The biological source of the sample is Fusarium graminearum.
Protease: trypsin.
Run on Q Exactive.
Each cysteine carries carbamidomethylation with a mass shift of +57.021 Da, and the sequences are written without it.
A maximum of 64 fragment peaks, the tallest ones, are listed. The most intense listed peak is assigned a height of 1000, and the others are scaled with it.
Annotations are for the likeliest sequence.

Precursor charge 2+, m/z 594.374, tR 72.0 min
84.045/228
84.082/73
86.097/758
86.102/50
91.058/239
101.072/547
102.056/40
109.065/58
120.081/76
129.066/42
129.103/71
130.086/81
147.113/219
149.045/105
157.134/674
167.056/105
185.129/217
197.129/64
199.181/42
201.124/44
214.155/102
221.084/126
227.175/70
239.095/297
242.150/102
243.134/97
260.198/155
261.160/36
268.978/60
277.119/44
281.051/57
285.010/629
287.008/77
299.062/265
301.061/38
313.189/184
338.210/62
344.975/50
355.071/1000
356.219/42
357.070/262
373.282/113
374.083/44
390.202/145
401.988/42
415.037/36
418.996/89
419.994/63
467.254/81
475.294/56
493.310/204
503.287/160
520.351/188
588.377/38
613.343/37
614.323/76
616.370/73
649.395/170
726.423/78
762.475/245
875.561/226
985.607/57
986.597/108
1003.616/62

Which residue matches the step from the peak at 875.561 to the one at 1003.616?
The spacing of 128.055 matches glutamine (Q), whose residue mass is 128.059.

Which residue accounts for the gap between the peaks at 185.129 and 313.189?
The distance between the peaks is 128.060, which fits the residue mass of glutamine (Q), 128.059.

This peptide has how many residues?
10 residues long.

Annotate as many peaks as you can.
84.05: immonium E-18
84.08: immonium K-17
86.10: immonium L/I
101.07: immonium Q
102.06: immonium E
120.08: immonium F
129.10: y1-18
130.09: y1-17
147.11: y1
157.13: a2
185.13: b2
260.20: y2
313.19: b3
338.21: internal LLE-18
356.22: internal LLE
373.28: y3
390.20: internal LEF
493.31: y8-18^2+
503.29: internal LLEF
520.35: y4
649.40: y5
762.48: y6
875.56: y7
985.61: y8-18
986.60: y8-17
1003.62: y8

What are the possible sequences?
{"ALQLLEFLIK": "high, 99%"}

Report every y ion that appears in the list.
y1, y2, y3, y4, y5, y6, y7 and y8.

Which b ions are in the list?
b2 and b3.